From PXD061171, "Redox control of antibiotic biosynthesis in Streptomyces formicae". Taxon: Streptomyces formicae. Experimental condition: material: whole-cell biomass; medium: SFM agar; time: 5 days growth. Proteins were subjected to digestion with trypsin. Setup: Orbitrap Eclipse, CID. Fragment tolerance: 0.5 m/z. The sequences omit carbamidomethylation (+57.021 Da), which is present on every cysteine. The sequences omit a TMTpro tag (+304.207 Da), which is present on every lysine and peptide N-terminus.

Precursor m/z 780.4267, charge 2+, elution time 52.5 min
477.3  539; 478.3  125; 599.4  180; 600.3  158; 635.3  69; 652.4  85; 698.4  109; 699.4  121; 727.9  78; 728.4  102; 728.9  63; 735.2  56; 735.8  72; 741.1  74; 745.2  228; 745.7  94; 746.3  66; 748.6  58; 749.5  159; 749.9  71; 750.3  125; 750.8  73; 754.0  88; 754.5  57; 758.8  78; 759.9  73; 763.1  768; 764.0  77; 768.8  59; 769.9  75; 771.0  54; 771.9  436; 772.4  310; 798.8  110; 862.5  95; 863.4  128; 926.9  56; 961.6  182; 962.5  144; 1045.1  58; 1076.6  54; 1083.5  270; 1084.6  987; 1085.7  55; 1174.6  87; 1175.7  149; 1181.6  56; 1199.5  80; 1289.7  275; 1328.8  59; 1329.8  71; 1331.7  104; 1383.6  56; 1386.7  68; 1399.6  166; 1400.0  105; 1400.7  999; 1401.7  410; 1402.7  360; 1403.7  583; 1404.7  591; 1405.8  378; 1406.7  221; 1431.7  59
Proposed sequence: GDGTNIVGGVNPR (0.70); something else (0.30)
Measured neutral mass: 1558.839 Da
Assigned peaks:
599.4  y6
698.4  y7
1083.5  y11
477.3  b2
635.3  b4
749.5  b5
862.5  b6
961.6  b7
1174.6  b10
1181.6  y12-NH3
771.9  parent-H2O++
772.4  parent-NH3++
478.3  b2 M+1